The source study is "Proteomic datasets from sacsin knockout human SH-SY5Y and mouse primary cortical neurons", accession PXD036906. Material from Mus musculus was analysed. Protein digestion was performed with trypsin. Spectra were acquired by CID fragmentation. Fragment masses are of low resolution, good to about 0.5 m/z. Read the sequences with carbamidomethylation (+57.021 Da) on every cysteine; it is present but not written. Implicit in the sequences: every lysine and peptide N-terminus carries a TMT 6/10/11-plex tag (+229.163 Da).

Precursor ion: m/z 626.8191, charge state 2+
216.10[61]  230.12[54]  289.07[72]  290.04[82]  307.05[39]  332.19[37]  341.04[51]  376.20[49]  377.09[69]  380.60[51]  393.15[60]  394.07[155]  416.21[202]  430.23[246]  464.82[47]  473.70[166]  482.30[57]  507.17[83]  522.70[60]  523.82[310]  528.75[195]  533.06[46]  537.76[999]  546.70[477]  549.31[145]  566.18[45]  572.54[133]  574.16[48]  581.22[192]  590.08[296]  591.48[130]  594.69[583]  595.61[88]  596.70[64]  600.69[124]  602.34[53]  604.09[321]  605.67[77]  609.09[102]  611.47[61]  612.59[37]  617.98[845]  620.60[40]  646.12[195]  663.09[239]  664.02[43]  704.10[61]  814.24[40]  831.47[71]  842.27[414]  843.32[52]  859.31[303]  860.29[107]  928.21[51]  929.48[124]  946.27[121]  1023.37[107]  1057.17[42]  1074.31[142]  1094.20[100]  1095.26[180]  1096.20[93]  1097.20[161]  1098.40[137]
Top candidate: YRNPVSQC [0.99]
PTMs: only the fixed ones
Molecular formula: C50[13C]4H86N15[15N]O16S
Calculated mass: 1251.6233 Da
Precursor error: +0.3 ppm
Intensity explained: 46%
Bond coverage: 6 of 7
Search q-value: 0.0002
Source protein: TAR DNA-binding protein 43 (Tardbp, Q921F2)
Organism: Mus musculus
Stretches of unproven order: P4-V5
Fragment assignments:
- 307.05: y2+
- 394.07: y3+
- 590.08: y5+
- 704.10: y6+
- 393.15: b1+
- 549.31: b2+
- 663.09: b3+
- 859.31: b5+
- 946.27: b6+
- 473.70: b6++
- 1074.31: b7+
- 537.76: b7++
- 289.07: y2-H2O+
- 290.04: y2-NH3+
- 377.09: y3-NH3+
- 646.12: b3-NH3+
- 929.48: b6-NH3+
- 842.27: b5-NH3+ or y7-H2O+
- 617.98: precursor-H2O++
- 664.02: b3+ isotope